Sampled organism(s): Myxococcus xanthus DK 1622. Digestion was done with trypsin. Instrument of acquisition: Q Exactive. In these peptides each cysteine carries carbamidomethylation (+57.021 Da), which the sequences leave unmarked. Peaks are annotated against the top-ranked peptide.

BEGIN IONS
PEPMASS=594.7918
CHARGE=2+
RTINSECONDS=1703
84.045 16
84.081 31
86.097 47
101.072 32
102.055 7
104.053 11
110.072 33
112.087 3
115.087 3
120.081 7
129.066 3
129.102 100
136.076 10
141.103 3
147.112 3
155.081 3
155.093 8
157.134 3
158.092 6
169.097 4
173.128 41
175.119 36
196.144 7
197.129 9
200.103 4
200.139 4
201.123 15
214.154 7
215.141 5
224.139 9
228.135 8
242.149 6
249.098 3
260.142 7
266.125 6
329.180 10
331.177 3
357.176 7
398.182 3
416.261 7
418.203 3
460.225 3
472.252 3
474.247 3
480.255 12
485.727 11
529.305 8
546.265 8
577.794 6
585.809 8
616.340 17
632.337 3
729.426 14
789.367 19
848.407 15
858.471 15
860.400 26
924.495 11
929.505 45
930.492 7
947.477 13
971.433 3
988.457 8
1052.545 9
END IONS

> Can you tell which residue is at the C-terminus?
R, that is, arginine.

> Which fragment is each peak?
175.119 = y1+ +R, 418.203 = y3+ +QD, 546.265 = y4+ +Q, 789.367 = y6+ +GW, 860.400 = y7+ +A, 988.457 = y8+ +Q, 201.123 = b2+ +SL, 329.180 = b3+ +Q, 158.092 = y1-NH3+, 971.433 = y8-NH3+, 485.727 = y8-H2O++, 173.128 = a2+, 84.045 = Q-NH3 immonium, 86.097 = L/I immonium, 101.072 = Q immonium, 112.087 = R-NH3 immonium

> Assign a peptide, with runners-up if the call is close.
SLQAGWQQDR
Posterior probability: 0.99
Likely co-fragmented peptide: MKAEIAEGAIR (2+), giving 260.142 = b2+, 331.177 = b3+, 416.261 = y4+, 460.225 = b4+, 616.340 = y6+, 729.426 = y7+, 858.471 = y8+, 929.505 = y9+